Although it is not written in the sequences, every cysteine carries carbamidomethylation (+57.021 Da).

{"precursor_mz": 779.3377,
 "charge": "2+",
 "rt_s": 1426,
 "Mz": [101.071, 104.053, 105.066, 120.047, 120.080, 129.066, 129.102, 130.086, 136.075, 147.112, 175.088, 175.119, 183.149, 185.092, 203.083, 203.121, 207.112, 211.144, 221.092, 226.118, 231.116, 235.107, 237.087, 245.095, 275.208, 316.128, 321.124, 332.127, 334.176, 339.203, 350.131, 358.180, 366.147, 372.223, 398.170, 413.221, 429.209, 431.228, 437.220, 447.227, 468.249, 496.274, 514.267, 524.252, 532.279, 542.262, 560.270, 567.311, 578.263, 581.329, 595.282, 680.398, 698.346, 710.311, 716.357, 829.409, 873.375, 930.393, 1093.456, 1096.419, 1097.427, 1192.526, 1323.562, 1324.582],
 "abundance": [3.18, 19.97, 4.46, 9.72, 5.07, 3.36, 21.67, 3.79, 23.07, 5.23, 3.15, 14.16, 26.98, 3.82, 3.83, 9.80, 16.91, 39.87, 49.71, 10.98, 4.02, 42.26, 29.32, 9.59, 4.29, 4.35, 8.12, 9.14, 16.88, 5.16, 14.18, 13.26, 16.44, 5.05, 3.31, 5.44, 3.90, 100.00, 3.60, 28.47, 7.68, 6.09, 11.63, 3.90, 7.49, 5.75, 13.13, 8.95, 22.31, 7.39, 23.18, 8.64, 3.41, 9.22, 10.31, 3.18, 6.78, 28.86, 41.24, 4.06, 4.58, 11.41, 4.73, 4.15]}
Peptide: YAMVYGYN[Deamidated]AAYDR, 0.99
Modified residues: deamidation on N8 | Formula: C71H96N16O22S | Precursor error: +0.2 ppm | Matched intensity: 30% | Cleavages seen: 8 of 12 | Observed mass: 1556.661 Da | Residues the ladder does not order: Y1-A2, A9-D12
Explained peaks:
mz,ion
104.053,immonium M
136.075,immonium Y
175.119,y1
207.112,a2
235.107,b2
366.147,b3
595.282,y5
710.311,y6
873.375,y7
930.393,y8
1093.456,y9
1192.526,y10
1323.562,y11

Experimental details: Protein cleavage by trypsin. For these measurements the instrument was Orbitrap Exploris 480.